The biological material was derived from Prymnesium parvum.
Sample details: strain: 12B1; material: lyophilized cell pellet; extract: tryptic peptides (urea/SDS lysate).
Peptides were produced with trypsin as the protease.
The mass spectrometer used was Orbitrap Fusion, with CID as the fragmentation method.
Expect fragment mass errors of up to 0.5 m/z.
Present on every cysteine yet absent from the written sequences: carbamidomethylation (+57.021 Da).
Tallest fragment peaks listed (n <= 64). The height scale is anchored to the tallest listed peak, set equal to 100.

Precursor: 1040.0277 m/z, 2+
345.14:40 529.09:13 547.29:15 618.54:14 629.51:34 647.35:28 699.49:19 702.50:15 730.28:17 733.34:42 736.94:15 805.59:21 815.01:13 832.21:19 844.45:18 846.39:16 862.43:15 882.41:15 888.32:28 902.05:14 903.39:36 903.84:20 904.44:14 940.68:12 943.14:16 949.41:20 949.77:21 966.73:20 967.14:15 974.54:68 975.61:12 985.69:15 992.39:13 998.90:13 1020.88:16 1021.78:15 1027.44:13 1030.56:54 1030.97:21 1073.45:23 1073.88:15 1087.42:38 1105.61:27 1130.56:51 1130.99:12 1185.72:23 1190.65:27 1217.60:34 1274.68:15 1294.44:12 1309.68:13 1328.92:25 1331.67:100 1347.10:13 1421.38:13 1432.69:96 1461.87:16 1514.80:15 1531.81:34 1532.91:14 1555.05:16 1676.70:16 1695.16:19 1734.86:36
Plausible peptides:
- GTLLYVTGGSGVAAVDASDPTK [0.99]
Modified residues: none
Theoretical neutral mass: 2078.0532 Da
Error: -5.9 ppm
Cleavages seen: 13 of 21
Protein: Uncharacterized protein (AB1Y20_007018, A0AB34J041)
Location: 148-169
Order taken from the database: G1-Y5, A14-V15, S18-D19, P20-K22
Identified fragments:
mz,ion
345.14,y3
547.29,y5
647.35,b6
733.34,y7
805.59,b8
844.45,b9-H2O
862.43,b9
903.39,y9
949.41,b10
974.54,y10
975.61,y10 13C
1030.56,precursor-H2O++
1073.45,y11
1105.61,b12
1130.56,y12
1217.60,y13
1274.68,y14
1331.67,y15
1432.69,y16
1461.87,b16
1514.80,b17-H2O
1531.81,y17
1532.91,y17 13C
1734.86,b19